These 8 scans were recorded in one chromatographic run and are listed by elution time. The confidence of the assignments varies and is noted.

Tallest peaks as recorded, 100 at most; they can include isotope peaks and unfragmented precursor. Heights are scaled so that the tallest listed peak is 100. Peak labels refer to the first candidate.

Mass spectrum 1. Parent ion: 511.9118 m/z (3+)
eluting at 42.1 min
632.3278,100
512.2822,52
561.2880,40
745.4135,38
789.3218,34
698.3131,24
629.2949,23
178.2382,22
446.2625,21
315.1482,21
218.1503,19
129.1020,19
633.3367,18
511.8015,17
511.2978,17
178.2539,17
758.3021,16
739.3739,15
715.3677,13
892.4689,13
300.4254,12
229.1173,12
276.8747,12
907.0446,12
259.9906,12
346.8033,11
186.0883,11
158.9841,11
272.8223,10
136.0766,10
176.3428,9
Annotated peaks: 218.1503 y2 +AK; 446.2625 y4 +VE; 561.2880 y5 +D; 632.3278 y6 +A; 745.4135 y7 +L; 629.2949 b5; 315.1482 b5++; 789.3218 b6 +C[+57.0215]; 129.1020 y1-H2O; 229.1173 internal-VE; 633.3367 y6 isotope
Best hit: KQDQEC[+57.0215]LADVEAK - 99%
Calculated monoisotopic mass: 1532.7141 Da | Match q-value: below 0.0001 | Precursor neutral mass: 1532.714 Da

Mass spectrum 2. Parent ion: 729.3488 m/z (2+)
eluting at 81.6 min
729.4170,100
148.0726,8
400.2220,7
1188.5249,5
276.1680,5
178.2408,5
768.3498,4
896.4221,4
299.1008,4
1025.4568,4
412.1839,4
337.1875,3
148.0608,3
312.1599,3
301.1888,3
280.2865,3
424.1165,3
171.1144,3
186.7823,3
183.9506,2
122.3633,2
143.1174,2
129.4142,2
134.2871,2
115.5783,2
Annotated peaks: 768.3498 y6; 896.4221 y7 +Q; 1025.4568 y8 +E; 1188.5249 y9 +Y; 171.1144 b2 +GI; 143.1174 a2
Best hit: GIVYEQEVDYSR - 90%
Calculated monoisotopic mass: 1456.6834 Da | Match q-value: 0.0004 | Precursor neutral mass: 1456.683 Da

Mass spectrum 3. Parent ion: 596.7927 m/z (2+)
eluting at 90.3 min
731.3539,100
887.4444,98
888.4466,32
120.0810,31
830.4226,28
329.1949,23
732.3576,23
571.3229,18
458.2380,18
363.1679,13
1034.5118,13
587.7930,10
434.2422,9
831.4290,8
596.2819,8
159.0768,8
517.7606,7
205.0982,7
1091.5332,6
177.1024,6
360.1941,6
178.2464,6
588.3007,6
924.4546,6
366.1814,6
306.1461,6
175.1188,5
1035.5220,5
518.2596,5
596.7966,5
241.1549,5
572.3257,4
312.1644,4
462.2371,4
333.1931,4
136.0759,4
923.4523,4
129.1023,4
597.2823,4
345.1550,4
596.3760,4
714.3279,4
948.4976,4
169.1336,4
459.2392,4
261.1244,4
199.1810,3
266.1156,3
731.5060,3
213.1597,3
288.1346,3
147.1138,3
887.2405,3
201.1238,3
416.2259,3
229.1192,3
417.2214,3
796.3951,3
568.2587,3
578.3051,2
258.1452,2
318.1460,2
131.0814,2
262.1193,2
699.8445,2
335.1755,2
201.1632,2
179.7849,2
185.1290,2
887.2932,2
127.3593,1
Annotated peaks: 175.1188 y1 +R; 329.1949 y3 +GP; 458.2380 y4 +E; 571.3229 y5 +I; 731.3539 y6 +C[+57.0215]; 366.1814 y6++; 830.4226 y7 +V; 887.4444 y8 +G; 1034.5118 y9 +F; 517.7606 y9++; 1091.5332 y10 +G; 159.0768 b2 +TG; 306.1461 b3 +F; 363.1679 b4 +G; 462.2371 b5 +V; 312.1644 y3-NH3; 714.3279 y6-NH3; 288.1346 b3-H2O; 345.1550 b4-H2O; 131.0814 a2; 335.1755 a4; 434.2422 a5; 587.7930 prec-H2O++; 596.7966 prec++; 177.1024 internal-GF-CO; 205.0982 internal-GF; 262.1193 internal-GFG; 120.0810 imm F; 459.2392 y4 isotope; 518.2596 y9++ isotope; 572.3257 y5 isotope; 732.3576 y6 isotope; 831.4290 y7 isotope; 888.4466 y8 isotope; 1035.5220 y9 isotope
Best hit: TGFGVC[+57.0215]IEGPR - 99%
Calculated monoisotopic mass: 1191.5706 Da | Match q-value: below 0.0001 | Precursor neutral mass: 1191.571 Da

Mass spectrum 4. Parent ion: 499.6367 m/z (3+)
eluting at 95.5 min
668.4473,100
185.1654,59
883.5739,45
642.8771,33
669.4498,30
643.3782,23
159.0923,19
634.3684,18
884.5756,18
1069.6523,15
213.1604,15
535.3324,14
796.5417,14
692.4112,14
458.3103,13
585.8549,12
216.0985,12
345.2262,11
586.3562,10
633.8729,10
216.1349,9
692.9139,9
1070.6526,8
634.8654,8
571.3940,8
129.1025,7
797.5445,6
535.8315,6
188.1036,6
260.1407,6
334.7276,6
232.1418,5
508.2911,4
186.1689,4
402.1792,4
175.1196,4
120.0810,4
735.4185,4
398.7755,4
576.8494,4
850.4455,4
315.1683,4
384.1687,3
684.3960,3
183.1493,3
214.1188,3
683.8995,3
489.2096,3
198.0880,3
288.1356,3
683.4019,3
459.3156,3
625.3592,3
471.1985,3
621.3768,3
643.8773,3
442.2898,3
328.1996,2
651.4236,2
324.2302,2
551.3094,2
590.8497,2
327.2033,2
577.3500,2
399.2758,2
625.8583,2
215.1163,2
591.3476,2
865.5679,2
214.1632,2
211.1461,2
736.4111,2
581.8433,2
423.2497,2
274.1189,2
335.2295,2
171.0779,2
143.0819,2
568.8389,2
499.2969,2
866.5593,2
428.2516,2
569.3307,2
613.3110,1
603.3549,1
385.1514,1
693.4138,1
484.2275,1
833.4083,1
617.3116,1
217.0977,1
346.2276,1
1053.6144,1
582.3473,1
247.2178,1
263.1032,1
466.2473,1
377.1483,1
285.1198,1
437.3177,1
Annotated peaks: 175.1196 y1 +R; 232.1418 y2 +G; 345.2262 y3 +I; 458.3103 y4 +I; 571.3940 y5 +I; 668.4473 y6 +P; 334.7276 y6++; 796.5417 y7 +K; 398.7755 y7++; 883.5739 y8 +S; 442.2898 y8++; 1069.6523 y9 +W; 535.3324 y9++; 585.8549 y10++ +T; 642.8771 y11++ +N; 692.4112 y12++ +V; 213.1604 b2 +LV; 327.2033 b3 +N; 428.2516 b4 +T; 576.8494 b10++; 215.1163 y2-NH3; 328.1996 y3-NH3; 651.4236 y6-NH3; 865.5679 y8-H2O; 633.8729 y11-H2O++; 634.3684 y11-NH3++; 683.4019 y12-H2O++; 683.8995 y12-NH3++; 185.1654 a2; 183.1493 internal-PI-CO; 188.1036 internal-NT-CO; 198.0880 internal-NT-H2O; 211.1461 internal-PI; 214.1188 internal-VN; 216.0985 internal-NT; 216.1349 internal-SK; 260.1407 internal-TW-CO; 274.1189 internal-WS; 288.1356 internal-TW; 315.1683 internal-VNT; 324.2302 internal-PII; 384.1687 internal-NTW-H2O; 402.1792 internal-NTW; 489.2096 internal-NTWS; 159.0923 imm W; 186.1689 a2 isotope; 214.1632 b2 isotope; 335.2295 y6++ isotope; 346.2276 y3 isotope; 399.2758 y7++ isotope; 459.3156 y4 isotope; 535.8315 y9++ isotope; 577.3500 b10++ isotope; 586.3562 y10++ isotope; 634.8654 y11-NH3++ isotope; 643.3782 y11++ isotope; 643.8773 y11++ 2nd isotope; 669.4498 y6 isotope; 684.3960 y12-NH3++ isotope; 692.9139 y12++ isotope; 693.4138 y12++ 2nd isotope; 797.5445 y7 isotope; 884.5756 y8 isotope; 1070.6526 y9 isotope
Best hit: LVNTWSKPIIIGR - 99%
Calculated monoisotopic mass: 1495.8875 Da | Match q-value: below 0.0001 | Precursor neutral mass: 1495.888 Da

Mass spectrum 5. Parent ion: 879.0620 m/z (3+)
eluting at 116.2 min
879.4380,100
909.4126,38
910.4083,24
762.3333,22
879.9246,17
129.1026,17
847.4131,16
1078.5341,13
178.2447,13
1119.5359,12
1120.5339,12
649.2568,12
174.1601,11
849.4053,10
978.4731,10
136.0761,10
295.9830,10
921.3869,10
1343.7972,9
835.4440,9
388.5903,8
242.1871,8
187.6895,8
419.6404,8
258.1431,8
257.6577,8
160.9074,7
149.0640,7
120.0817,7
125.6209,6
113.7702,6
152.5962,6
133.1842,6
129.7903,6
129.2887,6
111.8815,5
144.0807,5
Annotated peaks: 849.4053 y7; 1078.5341 y9 +TQ; 258.1431 b2 +KE; 649.2568 b5 +DM[+15.9949]E; 762.3333 b6 +I; 909.4126 b7 +F; 1119.5359 b9 +PL; 129.1026 y1-H2O; 120.0817 imm F; 136.0761 imm Y; 910.4083 b7 isotope; 1120.5339 b9 isotope
Best hit: KEDM[+15.9949]EIFPLC[+57.0215]DYTQC[+57.0215]TVDVQK - 90%
Calculated monoisotopic mass: 2634.1652 Da | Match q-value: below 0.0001 | Precursor neutral mass: 2634.164 Da

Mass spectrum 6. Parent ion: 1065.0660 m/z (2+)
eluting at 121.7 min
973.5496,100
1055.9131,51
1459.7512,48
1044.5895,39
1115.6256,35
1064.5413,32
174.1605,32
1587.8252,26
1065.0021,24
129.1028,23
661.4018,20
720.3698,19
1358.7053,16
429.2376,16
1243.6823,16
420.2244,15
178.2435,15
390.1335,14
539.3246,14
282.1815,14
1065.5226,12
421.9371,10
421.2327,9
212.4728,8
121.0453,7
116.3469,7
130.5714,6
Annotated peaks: 661.4018 y5; 973.5496 y9; 1044.5895 y10 +A; 1115.6256 y11 +A; 1243.6823 y12 +Q; 1358.7053 y13 +D; 1459.7512 y14 +T; 1587.8252 y15 +Q; 429.2376 b4; 282.1815 b3-H2O
Best hit: VSLEIQTDQAAPSGAPLYLR - 90%
Calculated monoisotopic mass: 2128.1164 Da | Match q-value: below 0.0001 | Precursor neutral mass: 2128.117 Da

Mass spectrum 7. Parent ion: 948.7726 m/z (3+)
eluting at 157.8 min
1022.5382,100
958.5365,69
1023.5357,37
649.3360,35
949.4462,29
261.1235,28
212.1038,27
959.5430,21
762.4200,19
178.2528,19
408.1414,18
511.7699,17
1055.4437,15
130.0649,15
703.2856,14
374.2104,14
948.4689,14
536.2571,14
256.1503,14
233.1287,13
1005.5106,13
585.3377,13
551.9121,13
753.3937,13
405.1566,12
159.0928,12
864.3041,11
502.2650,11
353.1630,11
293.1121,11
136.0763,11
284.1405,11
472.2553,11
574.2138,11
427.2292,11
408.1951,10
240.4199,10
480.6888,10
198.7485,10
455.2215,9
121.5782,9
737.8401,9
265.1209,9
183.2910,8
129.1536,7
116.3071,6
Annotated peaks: 408.1951 y3 +NM[+15.9949]K; 536.2571 y4 +Q; 649.3360 y5 +L; 762.4200 y6 +I; 1022.5382 y8 +PY; 511.7699 y8++; 753.3937 y12++; 293.1121 b2 +YE; 408.1414 b3 +D; 472.2553 y4-CH4SO; 585.3377 y5-CH4SO; 958.5365 y8-CH4SO; 1005.5106 y8-NH3; 265.1209 a2; 212.1038 internal-PN; 233.1287 internal-PY-CO; 261.1235 internal-PY; 284.1405 internal-PW; 374.2104 internal-IPY; 703.2856 internal-PNPFC[+57.0215]S; 136.0763 imm Y; 159.0928 imm W; 959.5430 y8-CH4SO isotope; 1023.5357 y8 isotope
Best hit: YEDSAAPNPFC[+57.0215]SPWSIPYILQNM[+15.9949]K - 90%
Calculated monoisotopic mass: 2843.2935 Da | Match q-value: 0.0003 | Precursor neutral mass: 2843.296 Da

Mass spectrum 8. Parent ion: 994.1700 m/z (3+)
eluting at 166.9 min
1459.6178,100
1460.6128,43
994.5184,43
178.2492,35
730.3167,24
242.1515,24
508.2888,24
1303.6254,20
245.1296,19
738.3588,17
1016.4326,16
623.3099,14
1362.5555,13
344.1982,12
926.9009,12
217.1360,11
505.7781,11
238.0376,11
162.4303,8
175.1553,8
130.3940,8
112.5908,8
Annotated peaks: 508.2888 y4; 623.3099 y5 +D; 1016.4326 y8 +YDD; 1362.5555 y11 +SC[+57.0215]V; 1459.6178 y12 +P; 730.3167 y12++; 242.1515 b2 +IQ; 1460.6128 y12 isotope
Best hit: IQISLSPDGVATLLIPSC[+57.0215]VYDDDGIYR - 60%
Precursor neutral mass: 2979.488 Da

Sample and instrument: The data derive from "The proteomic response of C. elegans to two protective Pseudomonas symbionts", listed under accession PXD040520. Species of origin: Caenorhabditis elegans. Sample conditions: material: whole body; genotype: wild type; treatment: Escherichia coli OP50 (control); time: 12 h post L4 (young adult); medium: peptone-free medium plates. Proteolytic enzyme: trypsin. Instrument: Orbitrap Fusion Lumos; fragmentation: HCD.